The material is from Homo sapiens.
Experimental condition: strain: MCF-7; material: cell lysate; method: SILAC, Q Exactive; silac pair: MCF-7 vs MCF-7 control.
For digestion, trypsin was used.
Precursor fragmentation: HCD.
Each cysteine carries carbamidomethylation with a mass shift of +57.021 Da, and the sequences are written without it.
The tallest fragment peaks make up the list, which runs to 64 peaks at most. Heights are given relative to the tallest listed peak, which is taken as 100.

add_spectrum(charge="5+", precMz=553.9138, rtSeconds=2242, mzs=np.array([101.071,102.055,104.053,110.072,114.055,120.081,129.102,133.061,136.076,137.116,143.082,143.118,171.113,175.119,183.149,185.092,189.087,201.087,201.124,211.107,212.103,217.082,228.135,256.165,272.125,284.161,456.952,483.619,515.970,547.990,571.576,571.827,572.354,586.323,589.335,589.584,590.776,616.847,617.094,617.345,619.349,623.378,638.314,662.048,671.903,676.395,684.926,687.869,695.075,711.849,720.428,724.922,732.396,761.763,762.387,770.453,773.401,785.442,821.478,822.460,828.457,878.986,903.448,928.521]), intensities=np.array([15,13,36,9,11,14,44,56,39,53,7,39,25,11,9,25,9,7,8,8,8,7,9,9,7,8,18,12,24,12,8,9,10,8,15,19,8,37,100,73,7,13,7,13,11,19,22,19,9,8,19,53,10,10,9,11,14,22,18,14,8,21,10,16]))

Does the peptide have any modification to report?
Yes, report acetylation on the N-terminus.

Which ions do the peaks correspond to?
- imm(Q), 101.071
- imm(E), 102.055
- b1, 114.055
- y1, 175.119
- b2, 185.092
- a3, 256.165
- internal AAE, 272.125
- b3, 284.161
- y11+++, 456.952
- y14+++, 547.990
- y9++, 572.354
- y15+++, 586.323
- y16+++, 619.349
- y17+++, 662.048
- y11++, 684.926
- y18+++, 695.075
- y20+++, 761.763
- y21+++, 785.442
- y14++, 821.478
- y15++, 878.986
- y16++, 928.521

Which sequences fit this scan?
- (+42.01)-AAVQAAEVKVDGSEPKLSKNELKRR, probability 0.99

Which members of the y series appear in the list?
y1, y9, y11, y14, y15, y16, y17, y18, y20 and y21.

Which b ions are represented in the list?
b1, b2 and b3.

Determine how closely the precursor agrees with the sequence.
Taking 553.9112 as the calculated m/z, the error equals +4.7 ppm.